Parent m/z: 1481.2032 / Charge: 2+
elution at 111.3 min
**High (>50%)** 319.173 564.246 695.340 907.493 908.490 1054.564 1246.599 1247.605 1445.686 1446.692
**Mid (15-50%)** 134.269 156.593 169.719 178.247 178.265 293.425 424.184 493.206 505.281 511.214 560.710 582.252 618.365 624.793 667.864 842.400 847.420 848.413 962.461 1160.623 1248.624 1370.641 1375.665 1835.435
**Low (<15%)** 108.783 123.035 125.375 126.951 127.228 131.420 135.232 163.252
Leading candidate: [Acetyl]-YAFSALFANDNLFAQGNIDNDLSVSGR
ID confidence: 0.40
Next best: none found
Ion assignments:
| m/z | ion |
|---|---|
| 319.173 | y3 |
| 505.281 | y5 |
| 618.365 | y6 |
| 847.420 | y8 |
| 962.461 | y9 |
| 1246.599 | y12 |
| 1445.686 | y14 |
| 424.184 | b3 |
| 511.214 | b4 |
| 582.252 | b5 |
| 695.340 | b6 |
| 842.400 | b7 |
| 493.206 | b4-H2O |
| 564.246 | b5-H2O |
| 1247.605 | y12 isotope |
| 1446.692 | y14 isotope |

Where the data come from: Experimental condition: organism: Saccharomyces cerevisiae. Peptides were produced with trypsin as the protease. The peptide ions were fragmented by HCD.